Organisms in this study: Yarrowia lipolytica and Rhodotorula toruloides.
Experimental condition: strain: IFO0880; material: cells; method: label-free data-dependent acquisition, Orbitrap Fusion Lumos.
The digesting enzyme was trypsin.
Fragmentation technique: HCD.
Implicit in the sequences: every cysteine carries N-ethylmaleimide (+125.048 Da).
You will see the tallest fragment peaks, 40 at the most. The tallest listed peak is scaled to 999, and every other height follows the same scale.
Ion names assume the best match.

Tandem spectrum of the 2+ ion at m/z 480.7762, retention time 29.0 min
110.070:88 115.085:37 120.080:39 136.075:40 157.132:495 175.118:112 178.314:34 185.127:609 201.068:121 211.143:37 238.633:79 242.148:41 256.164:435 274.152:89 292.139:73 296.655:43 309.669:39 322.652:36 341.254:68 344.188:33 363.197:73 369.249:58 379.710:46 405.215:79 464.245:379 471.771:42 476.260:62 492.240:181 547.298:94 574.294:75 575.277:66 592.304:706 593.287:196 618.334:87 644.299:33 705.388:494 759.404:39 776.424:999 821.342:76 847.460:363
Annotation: 175.118 (y1) | 363.197 (y3) | 464.245 (y4) | 592.304 (y5) | 296.655 (y5^2) | 705.388 (y6) | 776.424 (y7) | 847.460 (y8) | 185.127 (b2) | 256.164 (b3) | 369.249 (b4) | 574.294 (y5-H2O) | 575.277 (y5-NH3) | 344.188 (y6-H2O^2) | 759.404 (y7-NH3) | 379.710 (y7-H2O^2) | 157.132 (a2) | 341.254 (a4) | 471.771 (p-H2O^2) | 242.148 (int LQ)
Sequences that fit:
* LAALQTTSR	very strong, 99%
PTMs: none | Monoisotopic mass: 959.5400 Da | Precursor error: -2.2 ppm | Intensity explained: 77% | Bonds covered: 7 of 8 | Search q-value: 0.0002 | Observed mass: 959.538 Da | Order taken from the database: T7-S8